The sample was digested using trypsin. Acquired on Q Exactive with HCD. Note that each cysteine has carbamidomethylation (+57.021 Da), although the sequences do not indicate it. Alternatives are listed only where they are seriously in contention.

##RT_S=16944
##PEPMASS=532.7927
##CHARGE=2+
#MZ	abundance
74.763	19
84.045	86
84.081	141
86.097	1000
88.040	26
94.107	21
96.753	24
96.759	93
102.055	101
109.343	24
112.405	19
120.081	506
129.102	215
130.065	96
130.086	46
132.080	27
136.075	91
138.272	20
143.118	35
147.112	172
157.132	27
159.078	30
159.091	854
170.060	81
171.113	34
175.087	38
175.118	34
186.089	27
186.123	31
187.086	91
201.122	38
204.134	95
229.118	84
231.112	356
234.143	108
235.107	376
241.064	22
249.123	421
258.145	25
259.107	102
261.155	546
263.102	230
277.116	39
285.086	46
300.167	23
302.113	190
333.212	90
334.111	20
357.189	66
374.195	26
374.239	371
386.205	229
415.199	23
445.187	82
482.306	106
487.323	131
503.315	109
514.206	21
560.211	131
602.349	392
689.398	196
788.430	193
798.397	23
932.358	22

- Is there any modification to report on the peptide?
  No, nothing to report.

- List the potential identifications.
  DFIWGIVSK, probability 98%

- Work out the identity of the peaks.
  86.097	L/I immonium
159.091	W immonium
120.081	F immonium
235.107	a2
263.102	b2
129.102	y1-H2O
689.398	y6
147.112	y1
84.081	K-NH3 immonium
503.315	y5
234.143	y2
333.212	y3
357.189	IWG internal
130.086	y1-NH3
143.118	GI-CO internal
171.113	GI internal
88.040	a1
300.167	IW internal
Further peaks fit a co-eluting peptide: EFWDILGGK, charge 2, m/z 532.77; its peaks: y2 204.134, y3 261.155, b2 277.116, y4 374.239, y5 487.323, y6 602.349, y7 788.430